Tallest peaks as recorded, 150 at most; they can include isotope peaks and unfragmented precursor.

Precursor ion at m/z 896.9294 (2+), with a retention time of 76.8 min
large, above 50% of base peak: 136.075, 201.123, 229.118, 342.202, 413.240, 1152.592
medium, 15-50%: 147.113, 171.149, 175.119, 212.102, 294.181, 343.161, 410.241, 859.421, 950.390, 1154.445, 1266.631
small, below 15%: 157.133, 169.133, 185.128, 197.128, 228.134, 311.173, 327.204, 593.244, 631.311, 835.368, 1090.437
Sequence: DIIAILGM[+15.9949]DELSDEDK
Probability correct: 0.99
Could also be: -
Mods: oxidation on M8; Elemental formula: C75H125N17O31S; Error: -0.3 ppm; Intensity explained: 52%; Cleavages seen: 8 of 15; Order not shown by the fragments: D1-I2, G7-M8, E10-L11, S12-D15
Peak annotations: 147.113 -> y1, 157.133 -> int IA-CO, 185.128 -> int IA, 201.123 -> a2, 229.118 -> b2, 342.202 -> b3, 413.240 -> b4, 593.244 -> y5, 835.368 -> y7, 950.390 -> y8, 1154.445 -> y10

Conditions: Protease for the digest: trypsin. These spectra were measured on Q Exactive.